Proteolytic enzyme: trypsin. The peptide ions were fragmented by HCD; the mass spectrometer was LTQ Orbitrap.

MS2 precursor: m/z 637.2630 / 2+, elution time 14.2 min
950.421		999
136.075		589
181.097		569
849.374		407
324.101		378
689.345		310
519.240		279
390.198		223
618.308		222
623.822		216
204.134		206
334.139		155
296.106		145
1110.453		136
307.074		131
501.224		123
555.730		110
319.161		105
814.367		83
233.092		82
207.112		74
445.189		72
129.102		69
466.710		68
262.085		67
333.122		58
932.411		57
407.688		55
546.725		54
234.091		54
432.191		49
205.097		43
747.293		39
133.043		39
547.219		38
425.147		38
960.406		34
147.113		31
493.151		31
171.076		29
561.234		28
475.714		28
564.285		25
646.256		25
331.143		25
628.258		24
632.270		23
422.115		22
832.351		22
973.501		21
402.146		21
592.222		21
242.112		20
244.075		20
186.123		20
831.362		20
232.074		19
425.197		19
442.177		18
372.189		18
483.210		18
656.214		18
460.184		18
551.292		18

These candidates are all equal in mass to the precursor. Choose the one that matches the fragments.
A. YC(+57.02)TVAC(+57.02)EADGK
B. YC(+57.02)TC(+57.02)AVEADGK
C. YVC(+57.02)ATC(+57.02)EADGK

B; YC(+57.02)TC(+57.02)AVEADGK. b and y ions matched in the spectrum: 13 for A, 15 for B and 7 for C.

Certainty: 0.99
Interpreted peaks:
ion	m/z
y1	147.11
y2	204.13
y3	319.16
y4	390.20
y5	519.24
y6	618.31
y7	689.35
y8	849.37
y9	950.42
y9++	475.71
y10	1110.45
y10++	555.73
b2	324.10
b3	425.15
b5	656.21
y1-H2O	129.10
y2-H2O	186.12
y4-H2O	372.19
y5-H2O	501.22
y8-H2O	831.36
y8-NH3	832.35
y9-H2O	932.41
y9-H2O++	466.71
y10-H2O++	546.73
y10-NH3++	547.22
a2	296.11
p-H2O++	628.26
int(C(+57.02)A)	232.07
int(C(+57.02)T-CO)	234.09
int(C(+57.02)T-H2O)	244.08
int(C(+57.02)T)	262.09
int(C(+57.02)AV)	331.14
int(TC(+57.02)A)	333.12
int(C(+57.02)TC(+57.02))	422.12
int(TC(+57.02)AV)	432.19
int(C(+57.02)AVE)	460.18
int(C(+57.02)TC(+57.02)A)	493.15
imm. C(cam)	133.04
imm. Y	136.08